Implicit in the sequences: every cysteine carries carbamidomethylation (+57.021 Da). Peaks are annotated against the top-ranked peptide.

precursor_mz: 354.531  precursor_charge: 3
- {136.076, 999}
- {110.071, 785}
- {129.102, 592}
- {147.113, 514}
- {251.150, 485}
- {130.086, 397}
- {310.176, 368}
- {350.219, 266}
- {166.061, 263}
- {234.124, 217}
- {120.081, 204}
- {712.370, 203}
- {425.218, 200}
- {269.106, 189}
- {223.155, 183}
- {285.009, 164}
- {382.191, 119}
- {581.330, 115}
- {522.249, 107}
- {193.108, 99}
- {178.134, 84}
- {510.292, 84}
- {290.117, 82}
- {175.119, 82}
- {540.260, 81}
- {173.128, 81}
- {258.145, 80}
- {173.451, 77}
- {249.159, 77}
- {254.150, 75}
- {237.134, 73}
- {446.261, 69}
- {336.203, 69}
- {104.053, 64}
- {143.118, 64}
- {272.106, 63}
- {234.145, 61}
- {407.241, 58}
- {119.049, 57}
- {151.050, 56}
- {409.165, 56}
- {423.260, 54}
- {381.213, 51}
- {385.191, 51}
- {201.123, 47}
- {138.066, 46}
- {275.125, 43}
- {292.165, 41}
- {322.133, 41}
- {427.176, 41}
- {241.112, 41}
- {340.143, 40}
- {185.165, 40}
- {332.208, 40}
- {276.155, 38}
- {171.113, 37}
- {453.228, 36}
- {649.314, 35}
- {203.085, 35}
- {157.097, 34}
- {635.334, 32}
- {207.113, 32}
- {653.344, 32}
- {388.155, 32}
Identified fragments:
- y_1 +K, 147.11
- y_2 +Y, 310.18
- y_3 +L, 423.26
- y_4 +S, 510.29
- y_5 +A, 581.33
- y_6 +M, 712.37
- y_7 2+ +H, 425.22
- b_3 +VLH, 350.22
- y_1-H2O, 129.10
- y_1-NH3, 130.09
- y_2-H2O, 292.17
- b_3-H2O, 332.21
- a_2, 185.17
- int SL-CO, 173.13
- int SL, 201.12
- int MA, 203.09
- int LH-CO, 223.16
- int HM-CO, 241.11
- int LH, 251.15
- int HM, 269.11
- int MAS-H2O, 272.11
- int MAS, 290.12
- int HMA, 340.14
- int LHM, 382.19
- int HMAS, 427.18
- int LHMA, 453.23
- M immonium, 104.05
- H immonium, 110.07
- Y immonium, 136.08
Assignment: VLHMASLYK, confident, 99%
Chemical formula: C49H80N12O12S; Intensity explained: 70%; Bonds covered: 7 of 8; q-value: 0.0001; Taxon: Sulfurospirillum multivorans; Observed mass: 1060.571 Da

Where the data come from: The study's record names Sulfurospirillum multivorans and Sulfurospirillum cavolei NBRC 109482. Recorded for this sample: material: cells; extract: crude extract, short SDS gel cleanup. For digestion, trypsin was used. Recorded with HCD fragmentation (instrument: Orbitrap Fusion).